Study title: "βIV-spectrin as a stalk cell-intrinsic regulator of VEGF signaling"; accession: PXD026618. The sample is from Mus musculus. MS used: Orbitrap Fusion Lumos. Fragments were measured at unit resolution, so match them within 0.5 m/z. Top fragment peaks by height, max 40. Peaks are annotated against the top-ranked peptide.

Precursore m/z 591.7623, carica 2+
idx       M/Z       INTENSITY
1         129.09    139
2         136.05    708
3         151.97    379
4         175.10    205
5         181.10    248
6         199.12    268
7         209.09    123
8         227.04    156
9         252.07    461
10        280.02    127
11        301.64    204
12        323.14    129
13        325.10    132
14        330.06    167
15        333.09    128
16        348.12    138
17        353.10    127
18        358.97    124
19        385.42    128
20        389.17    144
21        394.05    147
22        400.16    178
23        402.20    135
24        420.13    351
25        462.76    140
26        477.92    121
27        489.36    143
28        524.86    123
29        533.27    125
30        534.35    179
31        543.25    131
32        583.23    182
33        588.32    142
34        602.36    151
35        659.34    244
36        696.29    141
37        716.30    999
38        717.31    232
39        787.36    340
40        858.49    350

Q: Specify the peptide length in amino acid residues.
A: 12 residues long.

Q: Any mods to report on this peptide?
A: Yes, this peptide carries phosphorylation on S7.

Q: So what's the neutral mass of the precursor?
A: 1181.510 Da, i.e. (m/z − 1.00728) × 2.

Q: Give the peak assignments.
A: 175.10 y1 | 333.09 y3 | 420.13 y4 | 533.27 y5 | 227.04 b2 | 402.20 y4-H2O | 602.36 y6-H3PO4 | 659.34 y7-H3PO4 | 716.30 y8-H3PO4 | 787.36 y9-H3PO4 | 858.49 y10-H3PO4 | 209.09 b2-H2O | 280.02 b3-H2O | 199.12 a2 | 717.31 y8-H3PO4 iso1

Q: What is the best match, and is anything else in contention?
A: EPAAGGS(ph)LSGTR [98%]

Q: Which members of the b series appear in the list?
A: b2.

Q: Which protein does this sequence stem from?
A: TBC1 domain family member 10A (Tbc1d10a, P58802), residues 12 to 23.

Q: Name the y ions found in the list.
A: y1, y3, y4 and y5.

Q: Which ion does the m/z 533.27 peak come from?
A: The signal at m/z 533.27 corresponds to y5, namely the last 5 residues (LSGTR), charge 1+.